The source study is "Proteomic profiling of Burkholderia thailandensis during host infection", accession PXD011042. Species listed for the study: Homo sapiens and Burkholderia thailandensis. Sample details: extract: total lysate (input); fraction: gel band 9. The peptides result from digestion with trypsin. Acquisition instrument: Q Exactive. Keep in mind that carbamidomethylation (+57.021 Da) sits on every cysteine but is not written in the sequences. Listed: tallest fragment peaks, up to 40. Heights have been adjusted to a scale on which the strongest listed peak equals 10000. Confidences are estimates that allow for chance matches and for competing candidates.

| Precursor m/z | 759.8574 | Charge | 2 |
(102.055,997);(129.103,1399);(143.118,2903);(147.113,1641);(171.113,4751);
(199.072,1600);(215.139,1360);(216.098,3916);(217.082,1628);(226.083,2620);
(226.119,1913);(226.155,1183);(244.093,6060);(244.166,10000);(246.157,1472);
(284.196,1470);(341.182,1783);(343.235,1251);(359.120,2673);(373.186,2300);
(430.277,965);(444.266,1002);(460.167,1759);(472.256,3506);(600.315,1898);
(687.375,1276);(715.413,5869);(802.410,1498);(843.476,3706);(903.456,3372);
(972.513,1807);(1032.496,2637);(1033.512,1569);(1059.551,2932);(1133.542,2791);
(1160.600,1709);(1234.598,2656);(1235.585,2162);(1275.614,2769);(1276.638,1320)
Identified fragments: 147.113 y1 +K, 244.166 y2 +P, 343.235 y3 +V, 715.413 y6 +PQF, 843.476 y8 +GA, 972.513 y9 +E, 1059.551 y10 +S, 1160.600 y11 +T, 1275.614 y12 +D, 244.093 b2 +NE, 359.120 b3 +D, 460.167 b4 +T, 129.103 y1-H2O, 226.155 y2-H2O, 226.083 b2-H2O, 216.098 a2, 199.072 int. DT-H2O, 217.082 int. DT, 226.119 int. PQ, 373.186 int. PQF, 472.256 int. PQFV, 102.055 imm. E
Potential peptides:
  NEDTSEGAPQFVPK (prob. 0.99)
Cleavages seen: 9 of 13 | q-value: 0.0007 | From protein: DNA-directed RNA polymerase subunit beta' (rpoC, Q2SU20) | Position in protein: 558-571 | Protein's organism: Burkholderia thailandensis | Order not shown by the fragments: N1-E2, G7-A8, P9-F11